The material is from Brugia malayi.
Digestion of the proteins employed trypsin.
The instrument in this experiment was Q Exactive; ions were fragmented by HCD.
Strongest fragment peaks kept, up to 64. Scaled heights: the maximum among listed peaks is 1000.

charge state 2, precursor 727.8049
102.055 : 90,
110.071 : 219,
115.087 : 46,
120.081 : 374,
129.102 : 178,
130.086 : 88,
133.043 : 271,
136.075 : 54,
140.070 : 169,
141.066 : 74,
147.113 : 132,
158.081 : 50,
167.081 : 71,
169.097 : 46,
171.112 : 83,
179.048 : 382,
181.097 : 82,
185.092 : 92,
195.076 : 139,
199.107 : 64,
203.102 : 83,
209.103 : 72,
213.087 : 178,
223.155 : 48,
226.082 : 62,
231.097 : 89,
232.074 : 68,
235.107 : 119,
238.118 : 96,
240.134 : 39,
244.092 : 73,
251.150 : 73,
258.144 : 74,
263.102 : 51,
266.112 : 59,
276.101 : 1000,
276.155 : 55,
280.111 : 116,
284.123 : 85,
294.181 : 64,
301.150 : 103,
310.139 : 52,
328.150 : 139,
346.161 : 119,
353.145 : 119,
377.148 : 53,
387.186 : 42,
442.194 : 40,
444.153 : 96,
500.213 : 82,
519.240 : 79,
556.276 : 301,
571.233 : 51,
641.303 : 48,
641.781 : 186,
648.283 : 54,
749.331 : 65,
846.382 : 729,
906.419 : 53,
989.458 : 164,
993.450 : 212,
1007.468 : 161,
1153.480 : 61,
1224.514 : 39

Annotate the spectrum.
102.055 is a1 | 120.081 is immonium F | 129.102 is y1-H2O | 130.086 is y1-NH3 | 133.043 is immonium C(cam) | 147.113 is y1 | 203.102 is a2 | 213.087 is b2-H2O | 231.097 is b2 | 258.144 is y2-H2O | 276.155 is y2 | 284.123 is b3-H2O | 310.139 is internal-PTE-H2O | 328.150 is internal-PTE | 387.186 is y3-H2O | 442.194 is internal-PTEN | 444.153 is b4-H2O | 519.240 is y4 | 571.233 is internal-PTENE | 648.283 is y5 | 749.331 is y6 | 846.382 is y7 | 993.450 is y8 | 1153.480 is y9 | 1224.514 is y10

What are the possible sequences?
ETAC(cam)FPTENEEK - 90%

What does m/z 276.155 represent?
The m/z 276.155 peak is y2, meaning the last 2 residues (EK), charge 1+.

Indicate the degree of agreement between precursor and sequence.
The calculated m/z is 727.8088, so the error is -5.4 ppm.

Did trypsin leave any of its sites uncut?
Missed sites: 0.

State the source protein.
CAAX prenyl protease (Bma-fce-1, A0A4E9FFB0), residues 274 to 285.